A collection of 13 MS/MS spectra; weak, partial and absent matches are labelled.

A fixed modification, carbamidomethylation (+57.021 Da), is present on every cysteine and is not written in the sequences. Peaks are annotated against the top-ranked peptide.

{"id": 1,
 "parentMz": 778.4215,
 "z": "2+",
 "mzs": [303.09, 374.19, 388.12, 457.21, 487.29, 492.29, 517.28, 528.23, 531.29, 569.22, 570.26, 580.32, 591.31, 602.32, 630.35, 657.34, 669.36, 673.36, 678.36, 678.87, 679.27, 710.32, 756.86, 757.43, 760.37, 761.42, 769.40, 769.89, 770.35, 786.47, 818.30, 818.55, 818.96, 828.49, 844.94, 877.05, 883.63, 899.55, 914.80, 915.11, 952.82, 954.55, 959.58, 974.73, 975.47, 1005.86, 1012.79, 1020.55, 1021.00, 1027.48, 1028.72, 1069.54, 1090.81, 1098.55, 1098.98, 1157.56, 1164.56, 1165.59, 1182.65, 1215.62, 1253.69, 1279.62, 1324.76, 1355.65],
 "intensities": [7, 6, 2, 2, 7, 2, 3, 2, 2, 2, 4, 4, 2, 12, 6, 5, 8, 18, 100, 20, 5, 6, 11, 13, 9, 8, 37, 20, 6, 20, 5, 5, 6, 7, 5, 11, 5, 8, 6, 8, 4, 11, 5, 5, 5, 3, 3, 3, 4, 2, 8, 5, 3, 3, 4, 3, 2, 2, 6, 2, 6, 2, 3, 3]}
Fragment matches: 303.09 y3 +AGR | 374.19 y4 +A | 487.29 y5 +I | 602.32 y6 +D | 673.36 y7 +A | 786.47 y8 +I | 899.55 y9 +I | 1028.72 y10 +E | 1157.56 y11 +E | 1355.65 y13 +PT | 678.36 y13²⁺ | 528.23 b5 | 657.34 b6 +E | 954.55 b9 +IIA | 1069.54 b10 +D | 1182.65 b11 +I | 1253.69 b12 +A | 1324.76 b13 +A | 1164.56 b11-H2O | 769.40 precursor-H2O²⁺
Likeliest peptide: ISPTEEIIADIAAGR (prob. 0.99)
Calculated monoisotopic mass: 1554.8253 Da
Precursor error: +2.0 ppm
Backbone bonds with an ion: 11 of 14
Organism: Acidithiobacillus caldus
Precursor neutral mass: 1554.828 Da
Stretches of unproven order: I1-S2, P3-T4, G14-R15

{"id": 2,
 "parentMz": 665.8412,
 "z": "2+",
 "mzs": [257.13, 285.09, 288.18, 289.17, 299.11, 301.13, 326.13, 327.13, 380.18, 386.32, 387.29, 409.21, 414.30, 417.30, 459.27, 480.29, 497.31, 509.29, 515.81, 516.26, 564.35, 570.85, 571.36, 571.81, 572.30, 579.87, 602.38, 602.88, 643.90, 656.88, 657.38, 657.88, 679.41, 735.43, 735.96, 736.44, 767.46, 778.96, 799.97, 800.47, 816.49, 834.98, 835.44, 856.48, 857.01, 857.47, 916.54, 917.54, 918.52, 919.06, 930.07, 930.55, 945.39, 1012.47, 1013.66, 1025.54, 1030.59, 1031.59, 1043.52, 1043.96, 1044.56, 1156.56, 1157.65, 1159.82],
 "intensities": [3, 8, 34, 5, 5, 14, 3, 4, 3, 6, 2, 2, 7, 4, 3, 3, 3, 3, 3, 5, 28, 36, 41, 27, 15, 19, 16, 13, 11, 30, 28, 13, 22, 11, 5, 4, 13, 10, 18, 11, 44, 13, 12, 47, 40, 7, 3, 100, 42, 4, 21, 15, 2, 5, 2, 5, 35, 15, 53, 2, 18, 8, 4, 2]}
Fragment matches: 288.18 y2 +IR | 417.30 y3 +E | 564.35 y4 +F | 679.41 y5 +D | 816.49 y6 +H | 917.54 y7 +T | 459.27 y7²⁺ | 1030.59 y8 +I | 515.81 y8²⁺ | 579.87 y9²⁺ +Q | 301.13 b3 +TAQ | 414.30 b4 +I | 767.46 b7 +THD | 1043.52 b9 +FE | 1156.56 b10 +I | 497.31 b5-H2O | 1025.54 b9-H2O | 386.32 a4 | 656.88 precursor-H2O²⁺ | 918.52 y7+i | 1031.59 y8+i | 1157.65 b10+i
Likeliest peptide: TAQITHDFEIR (prob. 0.99)
Calculated monoisotopic mass: 1329.6677 Da
Precursor error: +0.1 ppm
Backbone bonds with an ion: 9 of 10
Organism: Acidithiobacillus caldus
Precursor neutral mass: 1329.668 Da
Stretches of unproven order: T1-A2

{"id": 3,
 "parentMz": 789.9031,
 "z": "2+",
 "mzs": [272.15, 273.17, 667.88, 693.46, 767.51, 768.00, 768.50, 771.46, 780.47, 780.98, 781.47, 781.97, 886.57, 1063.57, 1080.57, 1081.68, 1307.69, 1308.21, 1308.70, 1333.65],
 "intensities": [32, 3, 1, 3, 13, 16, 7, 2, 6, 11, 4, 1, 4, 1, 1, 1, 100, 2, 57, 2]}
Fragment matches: 272.15 y2 +PR | 886.57 y8 | 693.46 b6 | 780.47 b7 +S | 1307.69 b12 | 1333.65 y12-H2O | 780.98 precursor-H2O²⁺
Likeliest peptide: INPPRDSQGVQDPR (prob. 0.60)
Precursor neutral mass: 1577.792 Da

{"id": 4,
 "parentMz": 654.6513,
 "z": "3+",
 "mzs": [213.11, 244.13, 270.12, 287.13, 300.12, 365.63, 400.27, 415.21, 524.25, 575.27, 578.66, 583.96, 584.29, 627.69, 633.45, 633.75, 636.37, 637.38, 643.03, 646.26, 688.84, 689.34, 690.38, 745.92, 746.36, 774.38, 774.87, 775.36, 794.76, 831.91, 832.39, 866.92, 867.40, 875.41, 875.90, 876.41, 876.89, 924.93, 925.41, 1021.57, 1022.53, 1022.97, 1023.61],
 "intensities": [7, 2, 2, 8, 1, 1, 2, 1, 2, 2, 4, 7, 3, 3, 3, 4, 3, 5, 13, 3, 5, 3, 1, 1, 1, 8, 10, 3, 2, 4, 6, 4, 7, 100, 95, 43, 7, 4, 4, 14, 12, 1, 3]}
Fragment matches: 688.84 y11²⁺ | 774.38 y13²⁺ +GN | 831.91 y14²⁺ +D | 875.41 y15²⁺ +S | 924.93 y16²⁺ +V | 213.11 b2 +IV | 643.03 b7
Likeliest peptide: IVSDGNGM[Oxidation]NAWVAWRNR (prob. 0.90)
Calculated monoisotopic mass: 1960.9326 Da
Precursor error: -0.3 ppm
Backbone bonds with an ion: 6 of 16
Organism: Gallus gallus
Precursor neutral mass: 1960.932 Da
Stretches of unproven order: G5-N6, M8-R17

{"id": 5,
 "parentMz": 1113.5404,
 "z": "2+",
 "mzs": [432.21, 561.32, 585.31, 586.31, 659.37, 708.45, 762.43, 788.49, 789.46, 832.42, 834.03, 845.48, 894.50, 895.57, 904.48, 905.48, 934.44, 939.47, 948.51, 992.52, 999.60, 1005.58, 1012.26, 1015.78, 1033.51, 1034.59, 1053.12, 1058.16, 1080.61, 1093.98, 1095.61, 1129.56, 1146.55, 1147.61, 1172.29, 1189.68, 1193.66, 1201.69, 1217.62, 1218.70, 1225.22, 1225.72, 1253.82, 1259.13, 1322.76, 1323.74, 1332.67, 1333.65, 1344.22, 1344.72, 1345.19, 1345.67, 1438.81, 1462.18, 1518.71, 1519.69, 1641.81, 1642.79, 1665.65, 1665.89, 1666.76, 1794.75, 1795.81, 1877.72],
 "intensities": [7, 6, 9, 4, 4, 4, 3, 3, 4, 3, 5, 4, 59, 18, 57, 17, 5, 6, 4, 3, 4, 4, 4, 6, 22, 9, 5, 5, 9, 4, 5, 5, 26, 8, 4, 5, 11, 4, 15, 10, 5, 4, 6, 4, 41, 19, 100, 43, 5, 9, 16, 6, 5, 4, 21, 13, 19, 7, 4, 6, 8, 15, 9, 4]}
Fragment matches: 432.21 y4 | 561.32 y5 +E | 708.45 y6 +F | 894.50 y7 +W | 1080.61 y9 +AD | 1193.66 y10 +I | 1322.76 y11 +E | 1641.81 y14 +GFD | 585.31 b5 | 789.46 b7 +GF | 904.48 b8 +D | 1033.51 b9 +E | 1146.55 b10 +I | 1217.62 b11 +A | 1332.67 b12 +D | 1518.71 b13 +W | 1665.89 b14 +F | 1794.75 b15 +E | 948.51 b16²⁺ +T | 992.52 y8-NH3 | 1129.56 b10-NH3 | 1189.68 a11 | 586.31 b5+i | 895.57 y7+i | 905.48 b8+i | 1034.59 b9+i | 1147.61 b10+i | 1218.70 b11+i | 1323.74 y11+i | 1333.65 b12+i | 1519.69 b13+i | 1642.79 y14+i | 1795.81 b15+i
Likeliest peptide: VAREEGFDEIADWFETLAK (prob. 0.99)
Calculated monoisotopic mass: 2225.0641 Da
Precursor error: +1.0 ppm
Backbone bonds with an ion: 11 of 18
Organism: Acidithiobacillus caldus
Precursor neutral mass: 2225.066 Da
Stretches of unproven order: V1-E5, G6-F7, L17-K19

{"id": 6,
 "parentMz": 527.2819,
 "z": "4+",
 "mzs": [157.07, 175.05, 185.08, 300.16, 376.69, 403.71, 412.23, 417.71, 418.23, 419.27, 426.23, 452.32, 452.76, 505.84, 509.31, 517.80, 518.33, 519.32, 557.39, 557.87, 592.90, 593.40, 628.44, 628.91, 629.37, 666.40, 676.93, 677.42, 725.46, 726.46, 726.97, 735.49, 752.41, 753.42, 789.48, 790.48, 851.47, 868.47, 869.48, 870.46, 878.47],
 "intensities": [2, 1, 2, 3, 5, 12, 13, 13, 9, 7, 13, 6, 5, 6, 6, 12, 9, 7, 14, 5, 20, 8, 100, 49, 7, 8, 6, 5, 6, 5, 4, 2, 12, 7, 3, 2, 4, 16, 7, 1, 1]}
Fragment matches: 557.39 y11²⁺ | 592.90 y12²⁺ +A | 628.44 y13²⁺ +A | 752.41 b8 | 376.69 b8²⁺ | 851.47 b9 +V | 426.23 b9²⁺ | 868.47 y18-H2O²⁺
Likeliest peptide: SAHGLGNDVAAAAAIGERVAQK (prob. 0.90)
Calculated monoisotopic mass: 2105.0978 Da
Precursor error: +0.3 ppm
Backbone bonds with an ion: 4 of 21
Organism: Acidithiobacillus caldus
Precursor neutral mass: 2105.098 Da
Stretches of unproven order: S1-D8, A12-K22

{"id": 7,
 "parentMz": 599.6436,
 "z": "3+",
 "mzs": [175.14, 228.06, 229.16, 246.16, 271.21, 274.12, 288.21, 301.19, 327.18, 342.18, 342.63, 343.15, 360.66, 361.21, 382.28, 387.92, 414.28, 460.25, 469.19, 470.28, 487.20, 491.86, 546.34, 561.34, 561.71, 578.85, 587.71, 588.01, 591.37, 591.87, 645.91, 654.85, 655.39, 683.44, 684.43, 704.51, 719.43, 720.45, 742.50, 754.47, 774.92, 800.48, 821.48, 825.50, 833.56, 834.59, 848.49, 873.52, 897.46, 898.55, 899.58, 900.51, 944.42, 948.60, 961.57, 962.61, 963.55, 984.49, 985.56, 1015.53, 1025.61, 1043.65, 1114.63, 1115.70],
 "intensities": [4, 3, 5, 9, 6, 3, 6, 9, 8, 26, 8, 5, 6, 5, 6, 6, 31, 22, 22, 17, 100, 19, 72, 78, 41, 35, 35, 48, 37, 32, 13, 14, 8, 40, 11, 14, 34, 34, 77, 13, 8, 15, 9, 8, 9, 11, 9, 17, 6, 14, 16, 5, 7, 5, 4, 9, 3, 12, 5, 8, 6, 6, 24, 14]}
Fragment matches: 175.14 y1 +R | 546.34 y6 | 683.44 y7 +H | 342.18 y7²⁺ | 754.47 y8 +A | 898.55 y10 +GS | 561.34 y17³⁺ | 800.48 b7 | 899.58 b8 +V | 1043.65 b10 +GS | 1114.63 b11 +A | 654.85 b13²⁺ +HG | 414.28 y4-H2O | 1025.61 b10-H2O | 645.91 b13-H2O²⁺ | 684.43 y7+i | 900.51 b8+i | 1115.70 b11+i
Likeliest peptide: DRVVWSGVGSAHGGSLGR (prob. 0.90)
Calculated monoisotopic mass: 1795.9078 Da
Precursor error: +0.7 ppm
Backbone bonds with an ion: 8 of 17
Organism: Acidithiobacillus caldus
Precursor neutral mass: 1795.909 Da
Stretches of unproven order: R2-G7, G9-S10, G14-G17

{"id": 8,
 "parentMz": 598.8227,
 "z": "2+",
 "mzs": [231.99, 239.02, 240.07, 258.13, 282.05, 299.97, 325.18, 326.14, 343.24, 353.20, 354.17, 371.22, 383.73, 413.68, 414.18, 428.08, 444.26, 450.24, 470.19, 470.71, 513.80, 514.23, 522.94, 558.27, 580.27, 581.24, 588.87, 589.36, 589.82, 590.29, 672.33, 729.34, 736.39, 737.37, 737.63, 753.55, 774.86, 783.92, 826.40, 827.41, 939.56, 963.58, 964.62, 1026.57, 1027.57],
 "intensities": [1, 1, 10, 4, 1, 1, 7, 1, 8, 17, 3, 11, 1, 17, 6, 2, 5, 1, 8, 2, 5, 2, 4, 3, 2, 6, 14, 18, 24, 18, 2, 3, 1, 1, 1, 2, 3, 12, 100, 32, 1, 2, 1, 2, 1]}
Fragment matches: 444.26 y4 | 558.27 y5 +N | 729.34 y7 +GN | 826.40 y8 +P | 413.68 y8²⁺ | 470.19 y9²⁺ +L | 513.80 y10²⁺ +S | 258.13 b3 +VAS | 371.22 b4 +L | 240.07 b3-H2O | 353.20 b4-H2O | 343.24 a4 | 589.82 precursor-H2O²⁺ | 827.41 y8+i
Likeliest peptide: VASLPGNNPTAR (prob. 0.98)
Calculated monoisotopic mass: 1195.6309 Da
Precursor error: -0.1 ppm
Backbone bonds with an ion: 6 of 11
Organism: Acidithiobacillus caldus
Precursor neutral mass: 1195.631 Da
Stretches of unproven order: V1-A2, G6-N7, P9-R12

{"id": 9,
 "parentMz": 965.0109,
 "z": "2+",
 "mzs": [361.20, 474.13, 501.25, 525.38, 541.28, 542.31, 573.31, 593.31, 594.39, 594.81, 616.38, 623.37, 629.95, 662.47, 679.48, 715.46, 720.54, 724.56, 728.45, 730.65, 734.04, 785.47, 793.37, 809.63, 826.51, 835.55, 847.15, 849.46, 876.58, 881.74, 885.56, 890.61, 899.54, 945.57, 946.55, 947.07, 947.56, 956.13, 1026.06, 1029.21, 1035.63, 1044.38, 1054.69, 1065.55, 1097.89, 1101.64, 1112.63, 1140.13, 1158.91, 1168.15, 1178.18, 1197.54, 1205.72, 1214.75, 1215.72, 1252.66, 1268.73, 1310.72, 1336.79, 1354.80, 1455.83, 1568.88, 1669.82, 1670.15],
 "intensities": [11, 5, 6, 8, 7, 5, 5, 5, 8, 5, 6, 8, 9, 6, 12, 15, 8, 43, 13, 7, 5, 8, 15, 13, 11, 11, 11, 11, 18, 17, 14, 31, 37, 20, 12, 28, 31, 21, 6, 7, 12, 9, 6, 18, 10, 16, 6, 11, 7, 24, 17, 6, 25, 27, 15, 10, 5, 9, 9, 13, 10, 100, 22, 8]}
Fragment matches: 361.20 y3 +TQI | 474.13 y4 +L | 724.56 y6 +HL | 1354.80 y12 | 662.47 b7 | 1205.72 b12 | 1455.83 b14 +HL | 728.45 b14²⁺ | 1568.88 b15 +L | 1669.82 b16 +T | 835.55 b16²⁺ | 899.54 b17²⁺ +Q | 1065.55 y9-H2O | 1336.79 y12-H2O | 715.46 b8-H2O | 890.61 b17-H2O²⁺ | 947.56 a10 | 956.13 precursor-H2O²⁺
Likeliest peptide: GFDAALSALEMVHLLTQI (prob. 0.99)
Calculated monoisotopic mass: 1928.0077 Da
Precursor error: -0.3 ppm
Backbone bonds with an ion: 7 of 17
Organism: Acidithiobacillus caldus
Precursor neutral mass: 1928.007 Da
Stretches of unproven order: G1-L6, A8-V12, H13-L14

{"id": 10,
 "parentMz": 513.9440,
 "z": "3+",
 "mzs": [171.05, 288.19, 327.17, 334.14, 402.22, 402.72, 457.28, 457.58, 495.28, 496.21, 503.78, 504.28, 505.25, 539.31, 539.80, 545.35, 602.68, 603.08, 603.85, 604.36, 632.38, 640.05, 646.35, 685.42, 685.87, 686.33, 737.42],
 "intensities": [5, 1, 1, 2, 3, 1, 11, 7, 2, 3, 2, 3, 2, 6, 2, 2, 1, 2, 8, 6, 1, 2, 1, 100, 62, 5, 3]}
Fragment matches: 737.42 y7 | 504.28 y9²⁺ +LR | 539.31 y10²⁺ +A | 603.85 y11²⁺ +E | 685.42 y12²⁺ +Y | 457.28 y12³⁺ | 171.05 b2 +AV | 402.22 b7²⁺
Likeliest peptide: AVYEALRGGLDFTK (prob. 0.90)
Calculated monoisotopic mass: 1538.8093 Da
Precursor error: +0.6 ppm
Backbone bonds with an ion: 5 of 13
Organism: Acidithiobacillus caldus
Precursor neutral mass: 1538.810 Da
Stretches of unproven order: A1-V2, L6-R7, G8-K14

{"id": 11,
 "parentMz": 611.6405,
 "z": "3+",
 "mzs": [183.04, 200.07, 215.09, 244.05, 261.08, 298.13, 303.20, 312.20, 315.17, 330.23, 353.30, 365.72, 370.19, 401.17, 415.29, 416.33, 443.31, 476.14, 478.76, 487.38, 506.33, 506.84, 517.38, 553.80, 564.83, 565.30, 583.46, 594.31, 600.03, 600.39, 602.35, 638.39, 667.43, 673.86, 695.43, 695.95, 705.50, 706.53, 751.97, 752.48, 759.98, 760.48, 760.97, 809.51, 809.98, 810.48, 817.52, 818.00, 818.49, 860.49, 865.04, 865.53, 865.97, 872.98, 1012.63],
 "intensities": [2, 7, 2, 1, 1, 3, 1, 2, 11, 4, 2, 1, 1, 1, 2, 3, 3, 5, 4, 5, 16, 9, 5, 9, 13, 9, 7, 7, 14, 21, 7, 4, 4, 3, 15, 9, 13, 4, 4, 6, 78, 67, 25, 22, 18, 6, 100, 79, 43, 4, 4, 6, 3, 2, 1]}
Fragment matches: 416.33 y3 +LQR | 487.38 y4 +A | 705.50 y6 +FA | 517.38 y9²⁺ +RTA | 759.98 y13²⁺ | 817.52 y14²⁺ +D | 200.07 b2 +AQ | 315.17 b3 +D | 478.76 b8²⁺ | 564.83 b10²⁺ +TA | 673.86 b12²⁺ +FA | 860.49 y8-NH3 | 183.04 b2-NH3 | 298.13 b3-NH3 | 706.53 y6+i
Likeliest peptide: AQDPEQMRTAFAALQR (prob. 0.99)
Calculated monoisotopic mass: 1831.8999 Da
Precursor error: -0.1 ppm
Backbone bonds with an ion: 7 of 15
Organism: Acidithiobacillus caldus
Precursor neutral mass: 1831.900 Da
Stretches of unproven order: A1-Q2, P4-M7, T9-A10, F11-A12, L14-R16

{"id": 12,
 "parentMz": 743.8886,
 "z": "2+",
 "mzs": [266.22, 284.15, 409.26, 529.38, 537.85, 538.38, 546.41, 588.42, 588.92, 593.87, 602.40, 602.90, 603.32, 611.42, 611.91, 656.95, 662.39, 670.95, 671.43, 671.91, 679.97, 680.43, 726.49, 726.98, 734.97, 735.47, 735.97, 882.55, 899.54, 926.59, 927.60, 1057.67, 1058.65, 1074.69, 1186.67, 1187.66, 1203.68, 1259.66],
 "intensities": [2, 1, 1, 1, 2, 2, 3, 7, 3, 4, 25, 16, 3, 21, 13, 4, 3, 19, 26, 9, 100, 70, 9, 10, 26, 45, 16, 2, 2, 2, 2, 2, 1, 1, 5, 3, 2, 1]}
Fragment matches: no ion series assigned
Likeliest peptide: none found
Precursor neutral mass: 1485.763 Da

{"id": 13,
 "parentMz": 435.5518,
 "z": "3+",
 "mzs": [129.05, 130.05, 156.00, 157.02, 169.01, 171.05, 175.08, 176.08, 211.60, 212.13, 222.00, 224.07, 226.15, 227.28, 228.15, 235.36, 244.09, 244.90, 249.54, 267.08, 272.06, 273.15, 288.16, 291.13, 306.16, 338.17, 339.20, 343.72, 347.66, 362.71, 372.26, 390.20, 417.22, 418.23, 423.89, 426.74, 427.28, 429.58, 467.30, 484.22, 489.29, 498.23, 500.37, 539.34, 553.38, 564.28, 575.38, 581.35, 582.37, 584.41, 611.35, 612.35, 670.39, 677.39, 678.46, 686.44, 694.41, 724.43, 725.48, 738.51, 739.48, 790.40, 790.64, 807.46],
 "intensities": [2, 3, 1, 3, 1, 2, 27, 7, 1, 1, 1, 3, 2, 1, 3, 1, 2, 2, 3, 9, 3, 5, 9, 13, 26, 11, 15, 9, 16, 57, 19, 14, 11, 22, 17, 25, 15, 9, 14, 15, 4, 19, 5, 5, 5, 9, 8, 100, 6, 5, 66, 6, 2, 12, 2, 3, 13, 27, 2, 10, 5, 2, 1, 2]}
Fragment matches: 175.08 y1 +R | 338.17 y2 +Y | 467.30 y3 +E | 581.35 y4 +N | 694.41 y5 +I | 347.66 y5²⁺ | 807.46 y6 +L | 584.41 y9²⁺ +QTM | 498.23 b4 | 611.35 b5 +L | 306.16 b5²⁺ | 724.43 b6 +I | 362.71 b6²⁺ | 484.22 b8²⁺ +NE | 564.28 y4-NH3 | 677.39 y5-NH3 | 575.38 y9-H2O²⁺ | 339.20 a3 | 429.58 precursor-H2O³⁺ | 582.37 y4+i | 612.35 b5+i | 678.46 y5-NH3+i | 725.48 b6+i
Likeliest peptide: HQTMLINEYR (prob. 0.99)
Calculated monoisotopic mass: 1303.6343 Da
Precursor error: -0.6 ppm
Backbone bonds with an ion: 7 of 9
Precursor neutral mass: 1303.634 Da
Stretches of unproven order: Q2-M4

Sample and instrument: The sample under study is from Acidithiobacillus caldus. Proteolytic enzyme: trypsin. The instrument in this experiment was LTQ Orbitrap Elite. Expect fragment mass errors of up to 0.5 m/z.